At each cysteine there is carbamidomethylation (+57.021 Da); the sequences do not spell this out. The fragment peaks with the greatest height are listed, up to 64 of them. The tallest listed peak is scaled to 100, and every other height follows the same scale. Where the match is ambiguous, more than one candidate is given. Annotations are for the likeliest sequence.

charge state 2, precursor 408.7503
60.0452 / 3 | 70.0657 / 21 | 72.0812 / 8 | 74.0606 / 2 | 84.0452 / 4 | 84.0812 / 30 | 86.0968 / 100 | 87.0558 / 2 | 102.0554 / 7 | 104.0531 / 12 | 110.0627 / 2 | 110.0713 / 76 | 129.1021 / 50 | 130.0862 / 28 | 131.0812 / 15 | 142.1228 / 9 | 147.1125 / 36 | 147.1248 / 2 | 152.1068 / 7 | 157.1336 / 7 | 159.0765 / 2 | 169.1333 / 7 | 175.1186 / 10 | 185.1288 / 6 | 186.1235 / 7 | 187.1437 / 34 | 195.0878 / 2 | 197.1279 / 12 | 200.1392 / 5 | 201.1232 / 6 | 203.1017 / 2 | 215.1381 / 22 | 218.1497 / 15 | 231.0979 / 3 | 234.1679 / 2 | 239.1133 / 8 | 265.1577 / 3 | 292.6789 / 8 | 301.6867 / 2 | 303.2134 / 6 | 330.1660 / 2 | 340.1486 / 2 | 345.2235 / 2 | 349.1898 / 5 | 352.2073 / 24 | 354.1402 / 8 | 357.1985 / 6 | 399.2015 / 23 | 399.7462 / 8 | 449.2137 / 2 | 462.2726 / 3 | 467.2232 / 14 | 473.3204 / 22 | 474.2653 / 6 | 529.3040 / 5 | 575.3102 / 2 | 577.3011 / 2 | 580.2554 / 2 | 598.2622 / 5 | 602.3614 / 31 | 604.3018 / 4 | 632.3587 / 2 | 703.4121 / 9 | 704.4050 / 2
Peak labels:
y1 147.11
y2 303.21
y4 473.32
y5 602.36
y5(2+) 301.69
y6 703.41
y6(2+) 352.21
b2 215.14
y1-H2O 129.10
y1-NH3 130.09
y5-H2O(2+) 292.68
b2-H2O 197.13
a2 187.14
precursor-H2O(2+) 399.75
internal TE-CO 203.10
internal TE 231.10
imm T 74.06
imm E-H2O 84.05
imm K-NH3 84.08
imm L/I 86.10
imm E 102.06
Sequences that fit:
1. LTEGLRK 95%
Modifications: none | Formula: C35H65N11O11 | Calculated monoisotopic mass: 815.4865 Da | Error: -0.6 ppm | Explained intensity: 57% | Cleavages seen: 5 of 6 | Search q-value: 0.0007 | Protein match: Catalase (A0A7M7QCG1) | Taxon: Nasonia vitripennis | Precursor neutral mass: 815.486 Da

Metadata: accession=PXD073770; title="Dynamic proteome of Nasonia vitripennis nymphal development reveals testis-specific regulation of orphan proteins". The sample was obtained from Nasonia vitripennis. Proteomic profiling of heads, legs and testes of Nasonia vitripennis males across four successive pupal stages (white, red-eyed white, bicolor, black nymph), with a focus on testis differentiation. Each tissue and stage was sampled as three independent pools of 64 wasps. The digesting enzyme was trypsin. Spectra from Q Exactive HF.